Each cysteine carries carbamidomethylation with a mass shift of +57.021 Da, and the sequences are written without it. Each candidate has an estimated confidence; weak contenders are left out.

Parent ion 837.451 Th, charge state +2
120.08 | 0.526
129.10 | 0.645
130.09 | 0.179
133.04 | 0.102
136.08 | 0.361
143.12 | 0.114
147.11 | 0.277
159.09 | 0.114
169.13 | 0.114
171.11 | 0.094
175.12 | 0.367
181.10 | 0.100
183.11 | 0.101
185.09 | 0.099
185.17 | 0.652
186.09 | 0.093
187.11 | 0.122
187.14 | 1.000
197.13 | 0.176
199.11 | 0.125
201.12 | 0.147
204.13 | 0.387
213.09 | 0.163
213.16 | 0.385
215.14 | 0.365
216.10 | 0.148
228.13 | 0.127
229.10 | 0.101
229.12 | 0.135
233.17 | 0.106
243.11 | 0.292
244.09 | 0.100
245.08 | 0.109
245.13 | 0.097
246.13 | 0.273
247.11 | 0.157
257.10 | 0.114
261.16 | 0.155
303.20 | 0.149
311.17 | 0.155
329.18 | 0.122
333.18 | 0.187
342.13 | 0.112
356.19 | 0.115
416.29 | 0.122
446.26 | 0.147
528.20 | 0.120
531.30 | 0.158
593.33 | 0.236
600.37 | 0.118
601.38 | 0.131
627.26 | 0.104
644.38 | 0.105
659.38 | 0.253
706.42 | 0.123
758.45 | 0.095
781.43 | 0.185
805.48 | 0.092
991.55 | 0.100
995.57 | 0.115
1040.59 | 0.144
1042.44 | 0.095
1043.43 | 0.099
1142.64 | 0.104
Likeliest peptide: TIGGQIAM[Oxidation]QVGADLVGK
Conf.: 0.99
Modifications: oxidation on M8 | Theoretical neutral mass: 1672.8818 Da | Intensity explained: 38% | Cleavages seen: 8 of 16 | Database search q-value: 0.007 | Protein match: Iron compound ABC transporter, periplasmic iron compound-binding protein, putative (TDE_0758, Q73PN9) | Position in protein: 232-248 | Precursor neutral mass: 1672.887 Da | Order not shown by the fragments: T1-I2, Q5-Q9, G11-D13
Assigned peaks:
120.08 | 0.526 "none"
129.10 | 0.645 "y1-H2O"
130.09 | 0.179 "y1-NH3"
133.04 | 0.102 "none"
136.08 | 0.361 "none"
143.12 | 0.114 "none"
147.11 | 0.277 "y1"
159.09 | 0.114 "none"
169.13 | 0.114 "none"
171.11 | 0.094 "none"
175.12 | 0.367 "none"
181.10 | 0.100 "none"
183.11 | 0.101 "none"
185.09 | 0.099 "none"
185.17 | 0.652 "none"
186.09 | 0.093 "none"
187.11 | 0.122 "y2-NH3"
187.14 | 1.000 "a2"
197.13 | 0.176 "b2-H2O"
199.11 | 0.125 "none"
201.12 | 0.147 "none"
204.13 | 0.387 "y2"
213.09 | 0.163 "none"
213.16 | 0.385 "none"
215.14 | 0.365 "b2"
216.10 | 0.148 "none"
228.13 | 0.127 "int IGG"
229.10 | 0.101 "none"
229.12 | 0.135 "none"
233.17 | 0.106 "none"
243.11 | 0.292 "int GGQ"
244.09 | 0.100 "int GAD"
245.08 | 0.109 "none"
245.13 | 0.097 "none"
246.13 | 0.273 "none"
247.11 | 0.157 "none"
257.10 | 0.114 "none"
261.16 | 0.155 "none"
303.20 | 0.149 "y3"
311.17 | 0.155 "b4-H2O"
329.18 | 0.122 "b4"
333.18 | 0.187 "none"
342.13 | 0.112 "none"
356.19 | 0.115 "int IGGQ"
416.29 | 0.122 "y4"
446.26 | 0.147 "none"
528.20 | 0.120 "none"
531.30 | 0.158 "none"
593.33 | 0.236 "none"
600.37 | 0.118 "none"
601.38 | 0.131 "none"
627.26 | 0.104 "none"
644.38 | 0.105 "none"
659.38 | 0.253 "y7"
706.42 | 0.123 "none"
758.45 | 0.095 "y8"
781.43 | 0.185 "none"
805.48 | 0.092 "none"
991.55 | 0.100 "none"
995.57 | 0.115 "none"
1040.59 | 0.144 "none"
1042.44 | 0.095 "none"
1043.43 | 0.099 "none"
1142.64 | 0.104 "none"

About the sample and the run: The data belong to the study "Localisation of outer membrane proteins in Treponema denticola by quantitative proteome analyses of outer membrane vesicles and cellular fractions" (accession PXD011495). The material is from Treponema denticola ATCC 35405. Conditions of this sample: strain: ATCC 35405. The enzyme used for digestion was trypsin. Instrument: Q Exactive, HCD.